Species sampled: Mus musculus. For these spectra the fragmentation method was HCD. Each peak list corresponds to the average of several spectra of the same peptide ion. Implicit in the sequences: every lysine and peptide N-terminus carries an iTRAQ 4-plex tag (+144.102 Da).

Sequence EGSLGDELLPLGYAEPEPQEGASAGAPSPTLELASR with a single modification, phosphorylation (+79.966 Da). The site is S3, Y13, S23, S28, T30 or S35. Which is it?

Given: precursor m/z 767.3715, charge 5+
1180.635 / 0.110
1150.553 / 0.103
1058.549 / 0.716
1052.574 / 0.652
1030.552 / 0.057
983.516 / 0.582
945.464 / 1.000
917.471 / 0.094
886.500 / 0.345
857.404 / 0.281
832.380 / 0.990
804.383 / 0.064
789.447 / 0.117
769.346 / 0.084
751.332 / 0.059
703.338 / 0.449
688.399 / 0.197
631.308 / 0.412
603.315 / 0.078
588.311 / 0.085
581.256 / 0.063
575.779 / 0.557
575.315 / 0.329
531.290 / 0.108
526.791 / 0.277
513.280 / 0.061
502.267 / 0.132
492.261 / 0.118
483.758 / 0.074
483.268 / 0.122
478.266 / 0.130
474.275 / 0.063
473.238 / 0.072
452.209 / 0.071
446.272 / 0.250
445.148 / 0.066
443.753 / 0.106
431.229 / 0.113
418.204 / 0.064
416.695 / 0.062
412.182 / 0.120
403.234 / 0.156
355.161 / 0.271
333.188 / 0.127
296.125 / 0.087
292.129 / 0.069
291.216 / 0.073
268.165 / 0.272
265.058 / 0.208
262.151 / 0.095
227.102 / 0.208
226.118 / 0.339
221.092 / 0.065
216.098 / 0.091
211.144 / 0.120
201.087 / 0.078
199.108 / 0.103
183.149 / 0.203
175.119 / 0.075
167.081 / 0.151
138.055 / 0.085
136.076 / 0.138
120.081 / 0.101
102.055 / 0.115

Site = S28; peptide = EGSLGDELLPLGYAEPEPQEGASAGAPS[+79.9663]PTLELASR. y(8)++ at 443.753, y(7) at 789.447 and y(8) at 886.500: consistent with S28, not with T30. The assignment to S28 agrees with y(10)++ at 575.779 and y(10) at 1150.553, while the assignment to S23 does not. A fit to y(4) at 446.272, y(5) at 575.315 and y(8) at 886.500 is obtained with S28 and not with S35.

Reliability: very high
Ion assignments: E immonium (102.055) | Y immonium (136.076) | y(1) (175.119) | internal-LP-CO (183.149) | internal-PT (199.108) | internal-AE (201.087) | internal-LP (211.144) | internal-GAS (216.098) | internal-GY (221.092) | internal-PQ (226.118) | internal-EP (227.102) | y(2) (262.151) | internal-PS[+79.9663] (265.058) | internal-PLG (268.165) | internal-GYA (292.129) | y(3) (333.188) | internal-EPQ (355.161) | internal-PQEG (412.182) | b(3) (418.204) | internal-PLGY (431.229) | y(8)++ (443.753) | y(4) (446.272) | internal-PEPQ (452.209) | y(9)-H3PO4++ (478.266) | internal-PLGYA (502.267) | b(4)-H2O (513.280) | y(10)-H3PO4++ (526.791) | b(4) (531.290) | y(5) (575.315) | y(10)++ (575.779) | internal-PEPQE (581.256) | b(5) (588.311) | internal-PLGYAE (631.308) | y(6) (688.399) | b(6) (703.338) | y(7) (789.447) | a(7) (804.383) | b(7) (832.380) | y(8) (886.500) | a(8) (917.471) | b(8) (945.464) | a(9) (1030.552) | y(10)-H3PO4 (1052.574) | b(9) (1058.549) | y(10) (1150.553) | y(12)-H3PO4 (1180.635)